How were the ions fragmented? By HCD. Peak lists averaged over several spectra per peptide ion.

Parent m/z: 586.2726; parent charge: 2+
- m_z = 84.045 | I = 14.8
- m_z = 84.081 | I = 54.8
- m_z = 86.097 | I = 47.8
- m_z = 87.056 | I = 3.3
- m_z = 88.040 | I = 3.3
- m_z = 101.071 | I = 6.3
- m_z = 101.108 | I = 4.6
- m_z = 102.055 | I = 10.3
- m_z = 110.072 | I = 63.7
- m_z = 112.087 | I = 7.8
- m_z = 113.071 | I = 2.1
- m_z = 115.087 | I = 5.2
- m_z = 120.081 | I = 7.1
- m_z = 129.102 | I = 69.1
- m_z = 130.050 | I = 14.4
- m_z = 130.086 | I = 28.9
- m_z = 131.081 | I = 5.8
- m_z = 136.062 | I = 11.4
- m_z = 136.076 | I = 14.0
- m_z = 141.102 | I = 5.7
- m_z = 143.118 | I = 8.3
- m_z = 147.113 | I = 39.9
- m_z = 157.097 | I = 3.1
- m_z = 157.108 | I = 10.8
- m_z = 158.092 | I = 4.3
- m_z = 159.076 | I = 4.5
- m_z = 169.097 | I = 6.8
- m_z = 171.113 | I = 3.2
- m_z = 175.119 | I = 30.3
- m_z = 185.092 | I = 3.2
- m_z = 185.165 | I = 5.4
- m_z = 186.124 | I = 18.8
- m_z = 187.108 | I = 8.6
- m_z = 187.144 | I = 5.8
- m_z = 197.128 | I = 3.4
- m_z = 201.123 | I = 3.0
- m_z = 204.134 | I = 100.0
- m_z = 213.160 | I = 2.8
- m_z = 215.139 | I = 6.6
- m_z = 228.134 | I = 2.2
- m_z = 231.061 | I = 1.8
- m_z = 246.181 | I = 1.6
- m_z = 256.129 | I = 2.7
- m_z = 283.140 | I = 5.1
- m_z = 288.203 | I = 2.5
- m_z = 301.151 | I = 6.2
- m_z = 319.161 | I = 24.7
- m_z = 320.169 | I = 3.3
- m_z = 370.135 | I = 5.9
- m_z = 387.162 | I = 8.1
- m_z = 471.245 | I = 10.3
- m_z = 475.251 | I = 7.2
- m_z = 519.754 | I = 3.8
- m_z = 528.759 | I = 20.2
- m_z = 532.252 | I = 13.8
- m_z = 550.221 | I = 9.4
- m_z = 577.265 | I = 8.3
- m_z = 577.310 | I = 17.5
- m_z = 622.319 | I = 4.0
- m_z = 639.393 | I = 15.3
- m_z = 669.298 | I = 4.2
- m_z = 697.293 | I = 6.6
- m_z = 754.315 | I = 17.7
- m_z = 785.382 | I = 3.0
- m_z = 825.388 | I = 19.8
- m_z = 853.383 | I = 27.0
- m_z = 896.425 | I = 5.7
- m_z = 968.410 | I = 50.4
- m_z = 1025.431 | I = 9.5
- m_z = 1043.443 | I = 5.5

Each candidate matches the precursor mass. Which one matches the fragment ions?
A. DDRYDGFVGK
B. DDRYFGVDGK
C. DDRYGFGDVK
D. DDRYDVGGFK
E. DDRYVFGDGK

Candidate B.

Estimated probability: 99%
Identified fragments:
84.081,K-NH3 immonium
88.040,a1
101.108,K immonium
112.087,R-NH3 immonium
120.081,F immonium
129.102,y1-H2O
130.086,y1-NH3
136.076,Y immonium
147.113,y1
157.097,internal GV
186.124,y2-H2O
187.108,y2-NH3
204.134,y2
231.061,b2
301.151,y3-H2O
319.161,y3
320.169,internal RY
370.135,b3-NH3
387.162,b3
471.245,y8++
475.251,y5
519.754,y9-H2O++
528.759,y9++
550.221,b4
577.265,precursor-H2O++
622.319,y6
669.298,a5
697.293,b5
754.315,b6
785.382,y7
825.388,a7
853.383,b7
968.410,b8
1025.431,b9